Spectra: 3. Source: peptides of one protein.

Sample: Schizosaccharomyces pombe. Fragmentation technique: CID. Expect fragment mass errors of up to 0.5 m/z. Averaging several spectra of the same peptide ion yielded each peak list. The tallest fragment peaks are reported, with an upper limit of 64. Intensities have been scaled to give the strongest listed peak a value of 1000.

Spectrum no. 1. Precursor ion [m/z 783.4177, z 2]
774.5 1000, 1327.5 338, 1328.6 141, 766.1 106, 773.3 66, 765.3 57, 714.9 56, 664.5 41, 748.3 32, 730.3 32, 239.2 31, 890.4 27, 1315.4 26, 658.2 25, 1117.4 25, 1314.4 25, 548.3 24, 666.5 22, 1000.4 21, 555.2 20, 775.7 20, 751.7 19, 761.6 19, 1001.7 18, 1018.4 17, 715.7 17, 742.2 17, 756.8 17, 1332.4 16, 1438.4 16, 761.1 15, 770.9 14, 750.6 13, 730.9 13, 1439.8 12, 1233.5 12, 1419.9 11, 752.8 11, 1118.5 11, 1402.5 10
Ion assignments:
548.3,y5
890.4,y8 +DNI
1117.4,y10 +NI
1327.5,y12 +PI
664.5,y12++
714.9,y13++ +T
239.2,b2 +HT
658.2,b6-H2O
773.3,b7-H2O
1000.4,b9-H2O
774.5,p-H2O++
1118.5,y10 iso1
1328.6,y12 iso1
Peptide matches:
* HTPINIDNISQVSK (prob. 0.99)

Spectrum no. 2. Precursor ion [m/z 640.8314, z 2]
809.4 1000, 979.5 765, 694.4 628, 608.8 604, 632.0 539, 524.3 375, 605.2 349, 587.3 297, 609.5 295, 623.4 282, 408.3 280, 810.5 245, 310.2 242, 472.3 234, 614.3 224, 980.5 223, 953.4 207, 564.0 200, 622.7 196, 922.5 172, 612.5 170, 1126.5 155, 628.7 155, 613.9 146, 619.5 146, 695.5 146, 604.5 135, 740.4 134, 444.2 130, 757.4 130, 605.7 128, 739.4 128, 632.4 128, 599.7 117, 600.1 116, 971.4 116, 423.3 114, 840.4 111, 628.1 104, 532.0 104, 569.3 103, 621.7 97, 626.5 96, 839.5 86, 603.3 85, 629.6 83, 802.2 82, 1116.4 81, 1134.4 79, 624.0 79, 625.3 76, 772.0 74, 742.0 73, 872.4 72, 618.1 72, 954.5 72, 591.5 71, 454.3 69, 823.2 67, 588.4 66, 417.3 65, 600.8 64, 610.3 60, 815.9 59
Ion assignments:
310.2,y2 +YK
423.3,y3 +I
524.3,y4 +T
694.4,y6 +GL
809.4,y7 +D
922.5,y8 +L
979.5,y9 +G
1126.5,y10 +M[+15.9949]
564.0,y10++
612.5,y11++ +P
472.3,b5
587.3,b6 +D
757.4,b8 +GL
971.4,b10 +TI
1134.4,b11 +Y
454.3,b5-H2O
569.3,b6-H2O
739.4,b8-H2O
840.4,b9-H2O
953.4,b10-H2O
444.2,a5
632.0,p-H2O++
588.4,b6 iso1
695.5,y6 iso1
810.5,y7 iso1
954.5,b10-H2O iso1
980.5,y9 iso1
Peptide matches:
* GPM[+15.9949]GLDGLTIYK (prob. 0.99)

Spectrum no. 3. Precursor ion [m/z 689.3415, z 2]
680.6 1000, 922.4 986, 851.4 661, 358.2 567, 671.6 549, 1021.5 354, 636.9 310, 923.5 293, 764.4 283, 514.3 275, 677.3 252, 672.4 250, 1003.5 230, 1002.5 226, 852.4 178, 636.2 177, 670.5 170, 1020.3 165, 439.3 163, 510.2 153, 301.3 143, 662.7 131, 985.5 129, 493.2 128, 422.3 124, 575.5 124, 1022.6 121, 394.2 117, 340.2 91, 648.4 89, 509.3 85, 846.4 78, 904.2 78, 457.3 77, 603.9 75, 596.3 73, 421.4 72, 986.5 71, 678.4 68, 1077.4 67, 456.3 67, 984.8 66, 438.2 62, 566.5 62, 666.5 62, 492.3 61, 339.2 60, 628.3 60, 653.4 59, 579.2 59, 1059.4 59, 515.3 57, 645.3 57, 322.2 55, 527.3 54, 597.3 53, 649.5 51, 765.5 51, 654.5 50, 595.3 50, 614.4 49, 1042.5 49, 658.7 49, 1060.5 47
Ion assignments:
301.3,y3 +PGK
358.2,y4 +G
457.3,y5 +V
514.3,y6 +G
677.3,y7 +Y
764.4,y8 +S
851.4,y9 +S
922.4,y10 +A
1021.5,y11 +V
575.5,y12++ +Q
603.9,y13++ +G
456.3,b5
527.3,b6 +A
614.4,b7 +S
1077.4,b12
438.2,b5-H2O
509.3,b6-H2O
510.2,b6-NH3
596.3,b7-H2O
846.4,b9-H2O
1002.5,b11-H2O
1059.4,b12-H2O
340.2,y4-H2O or b4-NH3
439.3,y5-H2O or b5-NH3
1003.5,y11-H2O or b11-NH3
680.6,p-H2O++
515.3,y6 iso1
678.4,y7 iso1
765.5,y8 iso1
852.4,y9 iso1
923.5,y10 iso1
1022.6,y11 iso1
Peptide matches:
* GNGQVASSYGVGPGK (prob. 0.99)

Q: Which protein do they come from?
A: Probable gamma-glutamyl phosphate reductase (pro1, Q9UT44).

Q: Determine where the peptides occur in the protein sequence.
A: GPMGLDGLTIYK (402-413), GNGQVASSYGVGPGK (418-432), HTPINIDNISQVSK (437-450).

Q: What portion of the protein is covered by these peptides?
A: 41/451 residues (9%).